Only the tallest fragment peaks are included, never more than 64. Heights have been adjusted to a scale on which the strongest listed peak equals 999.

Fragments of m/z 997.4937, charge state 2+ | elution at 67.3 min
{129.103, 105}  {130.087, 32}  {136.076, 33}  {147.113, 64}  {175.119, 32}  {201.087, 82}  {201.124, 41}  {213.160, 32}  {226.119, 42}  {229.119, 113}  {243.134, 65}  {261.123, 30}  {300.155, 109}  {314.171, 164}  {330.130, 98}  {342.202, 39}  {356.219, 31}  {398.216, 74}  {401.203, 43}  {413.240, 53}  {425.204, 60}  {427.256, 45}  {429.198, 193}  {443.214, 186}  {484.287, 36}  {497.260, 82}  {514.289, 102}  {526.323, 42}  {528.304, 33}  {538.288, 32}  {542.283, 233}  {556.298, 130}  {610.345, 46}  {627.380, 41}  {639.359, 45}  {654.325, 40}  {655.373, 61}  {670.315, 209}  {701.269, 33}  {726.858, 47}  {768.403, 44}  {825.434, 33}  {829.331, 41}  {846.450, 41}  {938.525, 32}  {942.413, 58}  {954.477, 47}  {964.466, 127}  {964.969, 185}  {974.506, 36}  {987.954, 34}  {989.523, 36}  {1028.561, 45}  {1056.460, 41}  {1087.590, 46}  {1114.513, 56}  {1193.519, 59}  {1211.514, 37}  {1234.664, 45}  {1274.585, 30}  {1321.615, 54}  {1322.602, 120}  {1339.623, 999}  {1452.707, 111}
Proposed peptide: VEAELLPQC[Carbamidomethyl]WEQINHK (confidence 99%)
Modifications: carbamidomethylation on C9 | Theoretical neutral mass: 1992.9727 Da | Share of listed intensity explained: 69% | Source protein: RAB11-binding protein RELCH (RELCH, Q9P260) | Residues the ladder does not order: V1-E2, P7-Q8, Q12-I13, N14-H15
Marked peaks: 147.113 [y1] | 398.216 [y3] | 639.359 [y5] | 768.403 [y6] | 954.477 [y7] | 1114.513 [y8] | 1339.623 [y10] | 670.315 [y10++] | 1452.707 [y11] | 726.858 [y11++] | 229.119 [b2] | 300.155 [b3] | 429.198 [b4] | 542.283 [b5] | 655.373 [b6] | 129.103 [y1-H2O] | 130.087 [y1-NH3] | 1321.615 [y10-H2O] | 1322.602 [y10-NH3] | 201.124 [a2] | 401.203 [a4] | 514.289 [a5] | 201.087 [internal EA] | 226.119 [internal PQ] | 243.134 [internal EL] | 314.171 [internal AEL] | 330.130 [internal EAE] | 356.219 [internal ELL] | 427.256 [internal AELL] | 443.214 [internal EAEL] | 701.269 [internal PQC[Carbamidomethyl]WE] | 829.331 [internal PQC[Carbamidomethyl]WEQ]

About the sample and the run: The sample material stems from Homo sapiens. Recorded for this sample: material: kidney tissue; method: LC-MS/MS, Q Exactive HF. Proteins were proteolysed with trypsin. Fragment ions were generated by HCD.